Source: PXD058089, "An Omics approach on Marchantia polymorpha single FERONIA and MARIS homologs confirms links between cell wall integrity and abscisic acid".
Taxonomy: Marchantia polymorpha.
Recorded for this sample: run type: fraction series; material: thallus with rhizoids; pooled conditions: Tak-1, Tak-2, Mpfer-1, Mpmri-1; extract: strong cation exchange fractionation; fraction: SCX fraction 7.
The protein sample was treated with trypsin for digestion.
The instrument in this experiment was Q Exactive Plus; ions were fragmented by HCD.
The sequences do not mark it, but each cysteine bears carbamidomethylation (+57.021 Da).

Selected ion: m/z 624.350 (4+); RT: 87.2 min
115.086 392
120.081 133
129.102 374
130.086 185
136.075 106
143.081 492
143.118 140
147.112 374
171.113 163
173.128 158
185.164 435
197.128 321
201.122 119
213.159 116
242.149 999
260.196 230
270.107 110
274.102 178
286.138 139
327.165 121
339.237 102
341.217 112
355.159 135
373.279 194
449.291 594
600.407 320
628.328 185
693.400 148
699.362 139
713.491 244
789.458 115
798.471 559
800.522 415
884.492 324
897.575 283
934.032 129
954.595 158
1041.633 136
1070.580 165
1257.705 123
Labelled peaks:
y1 +K: 147.112
y2 +I: 260.196
y3 +L: 373.279
y5 +NI: 600.407
y6 +L: 713.491
y7 +S: 800.522
y8 +P: 897.575
y8^2: 449.291
y9 +G: 954.595
y10 +S: 1041.633
y12 +DT: 1257.705
y13^2 +K: 693.400
y15^2 +PL: 798.471
y17^2 +GD: 884.492
y18^2 +V: 934.032
y21^2 +GDT: 1070.580
b2 +AA: 143.081
b3 +V: 242.149
b7: 628.328
y1-18: 129.102
y1-17: 130.086
y15-18^2: 789.458
a2: 115.086
internal AV-28: 143.118
internal AV: 171.113
internal TV-28: 173.128
internal VI-28: 185.164
internal TV: 201.122
internal VI: 213.159
internal GDP: 270.107
internal GDT: 274.102
internal IGD: 286.138
internal PLK: 339.237
internal LNI: 341.217
Peptide: AAVIGDTVGDPLKDTSGPSLNILIK
Assignment confidence: near certain
PTMs: none | Theoretical neutral mass: 2493.3690 Da | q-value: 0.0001 | Protein: H(+)-exporting diphosphatase (AXG93_4689s1650, A0A176WKK0) | Protein positions: 717-741 | Measured neutral mass: 2493.371 Da | Order not fixed by the main ion series: G5-T7, G9-D10, P11-L12, D14-T15, N21-I22